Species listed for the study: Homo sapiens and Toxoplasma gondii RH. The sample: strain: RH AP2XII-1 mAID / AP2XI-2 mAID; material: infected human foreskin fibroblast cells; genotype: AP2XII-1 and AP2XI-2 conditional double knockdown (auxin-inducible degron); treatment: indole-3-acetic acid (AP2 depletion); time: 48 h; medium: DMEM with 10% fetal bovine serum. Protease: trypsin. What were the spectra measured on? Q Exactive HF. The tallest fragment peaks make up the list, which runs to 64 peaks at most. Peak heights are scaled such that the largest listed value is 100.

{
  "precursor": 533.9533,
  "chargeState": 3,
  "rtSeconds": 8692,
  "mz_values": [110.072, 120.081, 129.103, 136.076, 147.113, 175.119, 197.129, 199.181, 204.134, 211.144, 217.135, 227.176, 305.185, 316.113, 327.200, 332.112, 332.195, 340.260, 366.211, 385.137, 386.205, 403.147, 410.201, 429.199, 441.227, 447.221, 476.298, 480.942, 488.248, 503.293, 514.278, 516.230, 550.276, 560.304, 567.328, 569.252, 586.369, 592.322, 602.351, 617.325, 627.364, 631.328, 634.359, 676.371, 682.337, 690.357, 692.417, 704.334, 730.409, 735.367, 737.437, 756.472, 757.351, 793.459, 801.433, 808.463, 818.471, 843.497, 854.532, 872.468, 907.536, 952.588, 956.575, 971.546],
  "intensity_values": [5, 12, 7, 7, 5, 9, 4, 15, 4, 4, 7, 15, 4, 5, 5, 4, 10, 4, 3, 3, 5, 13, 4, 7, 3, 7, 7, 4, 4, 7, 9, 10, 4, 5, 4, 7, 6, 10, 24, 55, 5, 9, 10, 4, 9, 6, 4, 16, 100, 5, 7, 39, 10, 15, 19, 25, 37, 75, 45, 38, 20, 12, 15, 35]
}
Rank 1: ISDEAIVAAVM(+15.99)LSHK (confidence 0.90)
Molecular formula: C69H118N18O23S
Calculated monoisotopic mass: 1598.8338 Da
Matched intensity: 19%
Cleavages seen: 6 of 14
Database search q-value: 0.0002
Residues the ladder does not order: I1-A5, A9-V10, M11-H14
Peak labels:
- y1, 147.11
- y5, 631.33
- y7, 801.43
- y8, 872.47
- y9, 971.55
- b5, 516.23
- y1-18, 129.10
- y5-64, 567.33
- y7-64, 737.44
- y9-64, 907.54
- y14-17(2+), 735.37
- Imm-H, 110.07